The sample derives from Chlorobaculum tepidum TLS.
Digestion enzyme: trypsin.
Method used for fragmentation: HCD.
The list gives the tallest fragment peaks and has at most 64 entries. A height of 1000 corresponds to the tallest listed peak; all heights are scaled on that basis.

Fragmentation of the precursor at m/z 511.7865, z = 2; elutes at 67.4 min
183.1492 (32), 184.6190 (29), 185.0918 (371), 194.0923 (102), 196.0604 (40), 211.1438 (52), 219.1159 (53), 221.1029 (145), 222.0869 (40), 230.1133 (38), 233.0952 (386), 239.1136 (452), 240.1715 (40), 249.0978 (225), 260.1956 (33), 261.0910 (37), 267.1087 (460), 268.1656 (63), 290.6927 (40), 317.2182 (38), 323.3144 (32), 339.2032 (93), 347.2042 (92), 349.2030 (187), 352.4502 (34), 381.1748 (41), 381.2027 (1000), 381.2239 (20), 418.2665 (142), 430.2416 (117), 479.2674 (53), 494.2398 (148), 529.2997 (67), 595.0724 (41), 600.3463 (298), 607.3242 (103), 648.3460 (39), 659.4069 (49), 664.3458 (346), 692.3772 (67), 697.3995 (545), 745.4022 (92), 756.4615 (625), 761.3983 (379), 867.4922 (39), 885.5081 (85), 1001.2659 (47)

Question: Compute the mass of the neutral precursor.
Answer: That works out to 1021.558 Da: (m/z − 1.00728) × 2.

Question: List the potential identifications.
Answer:
  HEPLQTGLK (confidence 99%)

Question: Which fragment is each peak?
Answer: a2 239.11, b2-H2O 249.10, y2 260.20, b2 267.11, y3 317.22, internal PLQ 339.20, y4 418.27, y5-NH3 529.30, y6 659.41, y7 756.46, y8-H2O 867.49, y8 885.51

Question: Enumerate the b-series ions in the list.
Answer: b2.

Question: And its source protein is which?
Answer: ATP synthase subunit alpha (atpA, Q8KAW8), residues 145 to 153.

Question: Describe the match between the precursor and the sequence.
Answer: The calculated m/z equals 511.7851; accordingly, the error equals +2.7 ppm.

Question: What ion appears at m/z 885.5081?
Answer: The peak at m/z 885.5081 is y8: the last 8 residues (EPLQTGLK), charge 1+.